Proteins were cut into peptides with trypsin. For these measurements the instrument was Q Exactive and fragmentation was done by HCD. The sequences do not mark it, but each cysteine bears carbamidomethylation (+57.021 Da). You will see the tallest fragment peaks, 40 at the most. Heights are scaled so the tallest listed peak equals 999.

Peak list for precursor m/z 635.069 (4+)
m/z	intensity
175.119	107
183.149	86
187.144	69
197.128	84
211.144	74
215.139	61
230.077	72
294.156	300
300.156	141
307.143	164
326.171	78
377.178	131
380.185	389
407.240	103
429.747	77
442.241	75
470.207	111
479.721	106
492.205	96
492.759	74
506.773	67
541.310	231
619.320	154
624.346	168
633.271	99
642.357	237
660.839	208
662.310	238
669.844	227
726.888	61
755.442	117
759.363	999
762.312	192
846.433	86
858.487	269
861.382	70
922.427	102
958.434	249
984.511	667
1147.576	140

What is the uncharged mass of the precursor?
2536.247 Da, i.e. (m/z − 1.00728) × 4.

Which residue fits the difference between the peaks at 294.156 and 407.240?
Observed difference: 113.084. Matching residue: leucine or isoleucine (L/I). Residue mass: 113.084.

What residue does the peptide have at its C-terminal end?
K, that is, lysine.

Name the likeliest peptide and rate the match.
VGHIGLYRDPETLQPVEYYCK
Estimated confidence: 0.99
Close rivals: none

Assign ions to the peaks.
ion	m/z
y2	307.143
y3	470.207
y4	633.271
y5	762.312
y6	861.382
y7	958.434
y7²⁺	479.721
b3	294.156
b4	407.240
b11²⁺	619.320
b12²⁺	669.844
b12-H2O²⁺	660.839
internal-PVE	326.171
Probable co-eluting peptide: RGDIVTINDYPGLDSDR [z=3] - y1 175.119, y3 377.178, b4 442.241, y4 492.205, b5 541.310, b6 642.357, y6 662.310, b7 755.442, y7 759.363, y8 922.427, b9 984.511, b10 1147.576